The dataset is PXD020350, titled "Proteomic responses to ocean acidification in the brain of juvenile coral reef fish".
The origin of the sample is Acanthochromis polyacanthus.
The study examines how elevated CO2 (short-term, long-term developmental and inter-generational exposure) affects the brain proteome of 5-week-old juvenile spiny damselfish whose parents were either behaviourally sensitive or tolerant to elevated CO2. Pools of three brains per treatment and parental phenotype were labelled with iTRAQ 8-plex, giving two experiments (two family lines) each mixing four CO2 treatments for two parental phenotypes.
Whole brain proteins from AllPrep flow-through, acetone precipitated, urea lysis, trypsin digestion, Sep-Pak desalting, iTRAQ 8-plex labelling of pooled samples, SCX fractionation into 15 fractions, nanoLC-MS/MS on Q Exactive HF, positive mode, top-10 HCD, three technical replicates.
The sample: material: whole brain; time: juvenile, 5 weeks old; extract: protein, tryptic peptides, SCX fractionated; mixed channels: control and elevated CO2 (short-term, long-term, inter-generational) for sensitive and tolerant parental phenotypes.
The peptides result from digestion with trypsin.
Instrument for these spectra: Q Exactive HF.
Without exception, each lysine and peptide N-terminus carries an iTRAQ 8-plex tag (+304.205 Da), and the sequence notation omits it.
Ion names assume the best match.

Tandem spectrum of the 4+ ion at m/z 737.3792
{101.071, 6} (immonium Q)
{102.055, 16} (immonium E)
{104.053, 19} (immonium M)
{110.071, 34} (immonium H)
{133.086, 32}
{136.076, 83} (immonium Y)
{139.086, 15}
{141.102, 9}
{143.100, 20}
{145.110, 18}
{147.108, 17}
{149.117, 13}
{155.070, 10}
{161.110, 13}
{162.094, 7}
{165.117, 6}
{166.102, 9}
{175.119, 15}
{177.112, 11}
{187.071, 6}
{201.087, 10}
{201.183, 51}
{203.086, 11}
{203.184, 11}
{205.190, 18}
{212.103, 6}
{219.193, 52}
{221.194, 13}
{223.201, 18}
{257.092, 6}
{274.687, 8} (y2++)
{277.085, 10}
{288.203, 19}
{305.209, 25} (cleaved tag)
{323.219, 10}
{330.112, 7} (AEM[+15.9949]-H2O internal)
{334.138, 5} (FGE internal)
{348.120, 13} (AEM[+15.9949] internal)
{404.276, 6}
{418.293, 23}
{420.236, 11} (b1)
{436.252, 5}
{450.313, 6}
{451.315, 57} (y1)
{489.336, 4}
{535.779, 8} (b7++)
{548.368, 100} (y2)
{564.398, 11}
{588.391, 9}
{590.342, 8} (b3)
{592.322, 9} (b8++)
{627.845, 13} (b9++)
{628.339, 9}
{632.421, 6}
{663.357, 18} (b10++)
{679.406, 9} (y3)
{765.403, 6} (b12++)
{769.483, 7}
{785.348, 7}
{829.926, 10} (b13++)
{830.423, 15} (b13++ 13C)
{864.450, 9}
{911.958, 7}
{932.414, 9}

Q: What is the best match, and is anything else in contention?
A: DAVTHNQLAAFGEYVAEM[+15.9949]MPK
Conf.: 0.95
Other candidates: n/a

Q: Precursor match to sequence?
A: The mass error is 0.0 ppm, as the calculated m/z is 737.3792.

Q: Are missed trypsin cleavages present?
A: Zero missed sites.

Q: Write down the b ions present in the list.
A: b1, b3, b7, b8, b9, b10, b12 and b13.